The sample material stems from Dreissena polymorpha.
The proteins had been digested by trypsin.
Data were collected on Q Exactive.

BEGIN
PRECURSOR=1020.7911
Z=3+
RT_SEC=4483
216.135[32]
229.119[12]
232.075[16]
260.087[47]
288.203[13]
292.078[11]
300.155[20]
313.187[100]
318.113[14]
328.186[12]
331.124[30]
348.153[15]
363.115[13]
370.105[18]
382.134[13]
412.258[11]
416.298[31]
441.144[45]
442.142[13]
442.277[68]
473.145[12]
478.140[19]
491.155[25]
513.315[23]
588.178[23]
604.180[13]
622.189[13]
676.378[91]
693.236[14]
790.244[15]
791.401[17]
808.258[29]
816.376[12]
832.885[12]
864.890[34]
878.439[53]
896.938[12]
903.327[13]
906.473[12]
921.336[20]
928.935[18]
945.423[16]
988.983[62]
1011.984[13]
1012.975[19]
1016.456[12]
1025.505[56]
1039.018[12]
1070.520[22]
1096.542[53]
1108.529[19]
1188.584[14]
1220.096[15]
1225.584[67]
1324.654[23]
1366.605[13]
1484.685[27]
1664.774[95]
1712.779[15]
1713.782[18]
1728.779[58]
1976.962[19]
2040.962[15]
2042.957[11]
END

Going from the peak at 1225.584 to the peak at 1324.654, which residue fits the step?
Subtraction gives 99.070, which matches the residue mass of valine (V) (99.068).

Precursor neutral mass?
The m/z less the proton mass (1.00728), all multiplied by 3, is 3059.351 Da.

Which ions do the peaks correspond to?
  442.277 y4+
  513.315 y5+
  676.378 y6+
  791.401 y7+
  878.439 y8+
  1025.505 y9+
  1096.542 y10+
  1225.584 y11+
  1324.654 y12+
  1484.685 y13+
  816.376 y14++
  1728.779 y15+
  864.890 y15++
  928.935 y16++
  2040.962 y18+
  1070.520 y19++
  1220.096 y22++
  260.087 b3+
  331.124 b4+
  491.155 b5+
  622.189 b6+
  693.236 b7+
  808.258 b8+
  921.336 b9+
  1664.774 y15-CH4SO+
  896.938 y16-CH4SO++
  1976.962 y18-CH4SO+
  1011.984 y18-H2O++
  473.145 b5-H2O+
  604.180 b6-H2O+
  790.244 b8-H2O+
  903.327 b9-H2O+
  216.135 internal SK
  229.119 internal DL
  232.075 internal AC[Carbamidomethyl]
  292.078 internal C[Carbamidomethyl]M
  300.155 internal ADL
  313.187 internal PSK
  318.113 internal MAD
  328.186 internal DLV
  348.153 internal EAF
  363.115 internal AC[Carbamidomethyl]M
  412.258 internal VPSK
  478.140 internal DAC[Carbamidomethyl]M

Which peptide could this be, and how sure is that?
SGDAC[Carbamidomethyl]MADLVPSKPM[Oxidation]C[Carbamidomethyl]VEAFSDYAPLGR
Confidence in the match: 0.99
Close rivals: none